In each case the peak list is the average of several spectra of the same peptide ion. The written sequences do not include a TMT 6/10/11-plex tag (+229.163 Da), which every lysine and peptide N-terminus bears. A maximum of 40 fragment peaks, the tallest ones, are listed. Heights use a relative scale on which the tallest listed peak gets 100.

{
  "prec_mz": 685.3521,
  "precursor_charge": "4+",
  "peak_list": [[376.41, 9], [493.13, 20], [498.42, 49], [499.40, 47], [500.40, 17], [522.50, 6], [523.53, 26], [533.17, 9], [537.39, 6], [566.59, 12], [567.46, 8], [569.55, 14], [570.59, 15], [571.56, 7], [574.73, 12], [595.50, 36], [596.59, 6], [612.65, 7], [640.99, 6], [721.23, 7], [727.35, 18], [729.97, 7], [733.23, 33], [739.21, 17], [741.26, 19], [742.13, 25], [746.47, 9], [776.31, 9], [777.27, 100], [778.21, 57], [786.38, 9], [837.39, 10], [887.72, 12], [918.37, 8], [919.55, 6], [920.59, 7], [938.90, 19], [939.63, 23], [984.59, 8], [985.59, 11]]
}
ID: SGFEGAWTTNPLVFDNSYFK (fairly high)
Chemical formula: C123[13C]8H186N26[15N]2O36
Cleavages seen: 5 of 19
Residues the ladder does not order: S1-T8, T9-N10, P11-D15, N16-Y18
Ion assignments: y1 at 376.41, y2 at 523.53, b10^2+ at 640.99, y10-H2O^2+ at 721.23, y10^2+ at 729.97, y12^2+ at 837.39, y5 at 887.72, y6-H2O at 984.59, y6-NH3 at 985.59

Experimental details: The biological material was derived from Zea mays. The fragmentation method was CID. Expect fragment mass errors of up to 0.5 m/z.